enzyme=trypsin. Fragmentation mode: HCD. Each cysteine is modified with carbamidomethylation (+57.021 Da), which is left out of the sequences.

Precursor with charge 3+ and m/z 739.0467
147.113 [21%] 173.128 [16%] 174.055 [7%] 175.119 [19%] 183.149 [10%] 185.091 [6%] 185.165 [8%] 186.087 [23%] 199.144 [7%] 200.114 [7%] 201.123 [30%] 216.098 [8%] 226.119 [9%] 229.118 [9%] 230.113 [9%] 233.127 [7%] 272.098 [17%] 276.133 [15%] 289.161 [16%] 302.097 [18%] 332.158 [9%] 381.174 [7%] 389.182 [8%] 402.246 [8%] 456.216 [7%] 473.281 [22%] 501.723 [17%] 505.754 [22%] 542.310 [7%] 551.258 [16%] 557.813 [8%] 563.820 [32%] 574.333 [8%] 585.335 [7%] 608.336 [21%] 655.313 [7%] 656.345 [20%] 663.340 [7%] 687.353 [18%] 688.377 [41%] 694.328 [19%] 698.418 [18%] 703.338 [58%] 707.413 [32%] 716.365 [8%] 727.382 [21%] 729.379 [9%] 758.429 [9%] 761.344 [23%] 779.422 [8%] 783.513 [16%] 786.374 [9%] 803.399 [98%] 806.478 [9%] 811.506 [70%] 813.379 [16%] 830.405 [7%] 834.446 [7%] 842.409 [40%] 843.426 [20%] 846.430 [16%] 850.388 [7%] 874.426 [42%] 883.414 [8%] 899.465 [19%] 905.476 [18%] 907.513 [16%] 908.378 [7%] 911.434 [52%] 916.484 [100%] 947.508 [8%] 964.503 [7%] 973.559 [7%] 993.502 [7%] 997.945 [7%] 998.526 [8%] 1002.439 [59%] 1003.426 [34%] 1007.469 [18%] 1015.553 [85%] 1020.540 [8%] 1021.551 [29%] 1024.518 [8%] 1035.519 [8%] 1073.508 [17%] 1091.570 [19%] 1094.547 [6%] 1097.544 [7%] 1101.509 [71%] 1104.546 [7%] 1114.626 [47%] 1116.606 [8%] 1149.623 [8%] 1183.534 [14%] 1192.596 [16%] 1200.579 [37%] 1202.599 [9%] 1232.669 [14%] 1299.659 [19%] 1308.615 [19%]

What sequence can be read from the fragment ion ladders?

Converting the precursor at m/z 739.0467 (3+) to neutral mass gives 2214.118 Da.

Beginning at water plus a proton (19.018), read the y ions from the C-terminus:
y1 175.119: +156.101 = R
y2 289.161: +114.042 = N
y3 402.246: +113.085 = L/I
y4 473.281: +71.035 = A
y5 574.333: +101.052 = T
y6 688.377: +114.044 = N
y7 803.399: +115.022 = D
y8 916.484: +113.085 = L/I
y9 1015.553: +99.069 = V
y10 1114.626: +99.073 = V
Remaining mass between the last y ion and MH+: 1100.50 = a stretch of undetermined residues

b ions: N-terminus first, starting mass one proton (1.007):
b 200.114: +199.107 = a gap that fits A + Q (order open)
b 656.345: +456.231 = a stretch of undetermined residues
b 727.382: +71.037 = A
b 842.409: +115.027 = D
b 1002.439: +160.030 = C(+57.02)
b 1101.509: +99.070 = V
b 1200.579: +99.070 = V

So far the sequence reads <199.107><456.231>ADCVVVLDNTALNR, with masses in place of the unread parts. Any L could be I.

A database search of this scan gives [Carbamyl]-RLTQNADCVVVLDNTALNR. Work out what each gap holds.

The gap of 199.107 is [Carbamyl]-R, calculated 199.107.
The gap of 456.231 is LTQN, calculated 456.233.
Whole peptide: calculated 2214.118 Da, measured 2214.118.

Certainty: very high, 99%
Marked peaks:
  175.119 y1
  186.087 internal-NA
  199.144 internal-VV
  200.114 b1
  201.123 internal-LD-CO
  216.098 internal-NT
  229.118 internal-LD
  230.113 internal-TQ
  289.161 y2
  402.246 y3
  473.281 y4
  501.723 b8++
  551.258 b9++
  557.813 y10++
  574.333 y5
  656.345 b5
  688.377 y6
  727.382 b6
  786.374 y7-NH3
  803.399 y7
  842.409 b7
  899.465 y8-NH3
  916.484 y8
  998.526 y9-NH3
  1002.439 b8
  1015.553 y9
  1073.508 a9
  1101.509 b9
  1114.626 y10
  1200.579 b10